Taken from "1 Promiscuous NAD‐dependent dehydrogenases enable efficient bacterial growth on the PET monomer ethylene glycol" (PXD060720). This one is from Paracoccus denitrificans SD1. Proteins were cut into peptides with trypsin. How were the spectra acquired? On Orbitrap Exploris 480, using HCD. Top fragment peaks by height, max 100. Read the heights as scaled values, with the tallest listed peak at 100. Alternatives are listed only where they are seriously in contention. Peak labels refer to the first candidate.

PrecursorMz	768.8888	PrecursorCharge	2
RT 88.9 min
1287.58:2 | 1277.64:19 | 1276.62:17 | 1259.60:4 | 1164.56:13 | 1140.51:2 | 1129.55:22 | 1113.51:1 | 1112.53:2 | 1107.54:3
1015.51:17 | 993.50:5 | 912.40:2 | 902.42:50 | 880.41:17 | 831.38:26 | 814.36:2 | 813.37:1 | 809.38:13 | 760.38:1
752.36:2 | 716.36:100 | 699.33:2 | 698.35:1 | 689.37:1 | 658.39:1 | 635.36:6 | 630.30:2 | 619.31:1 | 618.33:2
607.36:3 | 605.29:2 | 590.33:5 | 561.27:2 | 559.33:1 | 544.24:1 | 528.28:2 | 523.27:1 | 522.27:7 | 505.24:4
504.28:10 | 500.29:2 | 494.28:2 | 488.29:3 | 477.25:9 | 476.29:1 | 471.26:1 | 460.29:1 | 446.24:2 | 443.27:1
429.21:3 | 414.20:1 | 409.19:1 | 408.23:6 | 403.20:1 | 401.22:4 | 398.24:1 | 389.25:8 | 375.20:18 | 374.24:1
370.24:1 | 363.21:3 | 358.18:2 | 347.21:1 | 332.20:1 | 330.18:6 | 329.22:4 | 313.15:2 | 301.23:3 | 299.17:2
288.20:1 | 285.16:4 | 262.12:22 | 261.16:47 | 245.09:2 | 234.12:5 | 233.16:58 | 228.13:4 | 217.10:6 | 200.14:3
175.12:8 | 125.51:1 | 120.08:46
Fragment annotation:
y(1) 175.12
y(2) 288.20
y(3) 389.25
y(4) 504.28
y(6) 716.36
y(7) 831.38
y(8) 902.42
y(9) 1015.51
y(10) 1129.55
y(11) 1276.62
b(2) 261.16
b(3) 408.23
b(4) 522.27
b(5) 635.36
y(6)-H2O 698.35
y(6)-NH3 699.33
y(7)-H2O 813.37
y(7)-NH3 814.36
y(11)-NH3 1259.60
y(11)-NH3++ 630.30
b(5)-NH3 618.33
b(6)-NH3 689.37
a(2) 233.16
a(4) 494.28
a(5) 607.36
parent-NH3++ 760.38
internal NL-CO 200.14
internal NL 228.13
internal FN-CO 234.12
internal FN 262.12
internal NLA 299.17
internal LFN 375.20
internal NLAD 414.20
internal FNLA 446.24
internal LFNL 488.29
imm(F) 120.08
Call: FLFNLADPDDTIR (almost certain)
Molecular formula: C70H105N17O22
Monoisotopic mass: 1535.7620 Da
Source protein: Protein HflK (Pden_3670, A1B893)
Taxon: Paracoccus denitrificans